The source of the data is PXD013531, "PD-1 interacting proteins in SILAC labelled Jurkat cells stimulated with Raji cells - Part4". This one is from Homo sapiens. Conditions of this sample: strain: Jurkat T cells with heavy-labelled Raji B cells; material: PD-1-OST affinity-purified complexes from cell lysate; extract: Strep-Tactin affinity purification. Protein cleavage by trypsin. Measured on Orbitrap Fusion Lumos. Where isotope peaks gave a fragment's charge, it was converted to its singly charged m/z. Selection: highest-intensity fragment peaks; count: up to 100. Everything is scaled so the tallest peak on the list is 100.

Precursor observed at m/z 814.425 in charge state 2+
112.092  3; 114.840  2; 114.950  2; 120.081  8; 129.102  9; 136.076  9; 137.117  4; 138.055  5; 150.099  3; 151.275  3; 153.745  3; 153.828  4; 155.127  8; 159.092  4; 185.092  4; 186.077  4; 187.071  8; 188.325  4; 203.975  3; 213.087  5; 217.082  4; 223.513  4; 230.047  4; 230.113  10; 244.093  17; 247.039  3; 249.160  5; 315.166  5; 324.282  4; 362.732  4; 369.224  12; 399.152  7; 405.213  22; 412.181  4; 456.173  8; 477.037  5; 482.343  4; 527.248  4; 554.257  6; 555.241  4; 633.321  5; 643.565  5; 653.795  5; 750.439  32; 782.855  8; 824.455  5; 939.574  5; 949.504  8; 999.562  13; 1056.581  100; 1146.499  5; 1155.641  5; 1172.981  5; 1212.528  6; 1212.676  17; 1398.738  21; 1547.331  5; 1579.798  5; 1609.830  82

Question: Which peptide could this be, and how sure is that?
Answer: QTGEGVGPQEYTLLK[Label:13C(6)15N(2)]
Confidence: 99%

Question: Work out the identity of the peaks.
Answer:
155.13,y1
482.34,y4
999.56,y8
1056.58,y9
1155.64,y10
1212.68,y11
1398.74,y13
230.11,b2
1146.50,b11
137.12,y1-H2O
213.09,b2-NH3
399.15,b4-NH3
456.17,b5-NH3
554.26,b6-H2O
555.24,b6-NH3
244.09,internal GEG
412.18,internal GPQE
136.08,Y immonium

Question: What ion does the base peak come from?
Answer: m/z 1056.581 is labelled y9, which refers to the last 9 residues (GPQEYTLLK), charge 1+.

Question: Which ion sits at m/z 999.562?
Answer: The identity of the m/z 999.562 peak is y8: the last 8 residues (PQEYTLLK), charge 1+.